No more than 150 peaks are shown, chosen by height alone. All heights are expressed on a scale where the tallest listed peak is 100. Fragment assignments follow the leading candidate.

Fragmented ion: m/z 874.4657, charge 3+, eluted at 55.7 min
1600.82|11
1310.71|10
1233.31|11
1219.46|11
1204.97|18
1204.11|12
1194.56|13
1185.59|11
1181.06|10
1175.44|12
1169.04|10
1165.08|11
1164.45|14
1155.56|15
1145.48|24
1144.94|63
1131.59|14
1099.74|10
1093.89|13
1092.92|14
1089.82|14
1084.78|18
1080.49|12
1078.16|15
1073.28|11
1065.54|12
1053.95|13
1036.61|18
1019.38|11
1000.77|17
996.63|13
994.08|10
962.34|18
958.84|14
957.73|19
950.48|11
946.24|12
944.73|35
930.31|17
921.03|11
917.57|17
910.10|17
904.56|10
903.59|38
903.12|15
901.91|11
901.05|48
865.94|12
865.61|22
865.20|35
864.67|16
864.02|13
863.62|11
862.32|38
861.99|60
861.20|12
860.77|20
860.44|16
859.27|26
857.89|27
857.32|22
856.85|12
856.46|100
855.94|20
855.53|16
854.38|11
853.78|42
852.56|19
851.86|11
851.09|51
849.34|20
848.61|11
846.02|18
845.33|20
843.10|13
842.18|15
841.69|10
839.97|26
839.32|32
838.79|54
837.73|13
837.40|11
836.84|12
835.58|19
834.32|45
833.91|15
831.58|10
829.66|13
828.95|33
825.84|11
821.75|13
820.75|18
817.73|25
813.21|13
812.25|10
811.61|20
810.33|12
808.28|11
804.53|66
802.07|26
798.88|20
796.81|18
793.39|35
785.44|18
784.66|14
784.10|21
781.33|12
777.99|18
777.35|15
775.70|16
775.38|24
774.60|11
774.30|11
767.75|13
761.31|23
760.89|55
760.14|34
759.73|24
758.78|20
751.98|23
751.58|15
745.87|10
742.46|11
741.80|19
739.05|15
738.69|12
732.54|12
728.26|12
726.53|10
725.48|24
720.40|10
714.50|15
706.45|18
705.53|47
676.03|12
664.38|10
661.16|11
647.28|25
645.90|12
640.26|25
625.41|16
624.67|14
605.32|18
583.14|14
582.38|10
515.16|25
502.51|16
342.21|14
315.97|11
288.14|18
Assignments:
- y2 +LR, 288.14
- y6, 705.53
- y7 +V, 804.53
- y8 +L, 917.57
- y16(2+), 901.05
- y17(2+) +S, 944.73
- y19(2+) +AL, 1036.61
- y21(2+) +TD, 1144.94
- y23(3+) +YV, 851.09
- y6 isotope, 706.45
Top hit: AYVTDALSGGRLEENKLVAMSQLR, probability 99%
Mods: none
Chemical formula: C112H189N33O37S
Calculated mass: 2620.3643 Da
Bonds covered: 9 of 23
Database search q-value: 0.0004
Measured neutral mass: 2620.375 Da
Order not shown by the fragments: Y2-V3, T4-D5, A6-L7, G9-K16, A19-Q22, L23-R24

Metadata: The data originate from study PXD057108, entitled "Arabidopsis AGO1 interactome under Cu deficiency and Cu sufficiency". The specimen is from Arabidopsis thaliana. Sample details: strain: Col-0; material: seedlings; time: 12 days growth; extract: Strep-Tactin affinity purification of TST-AGO1 complexes. Proteolysis was carried out with trypsin. MS/MS on Orbitrap Fusion, fragmentation by CID. Fragment tolerance: 0.5 m/z.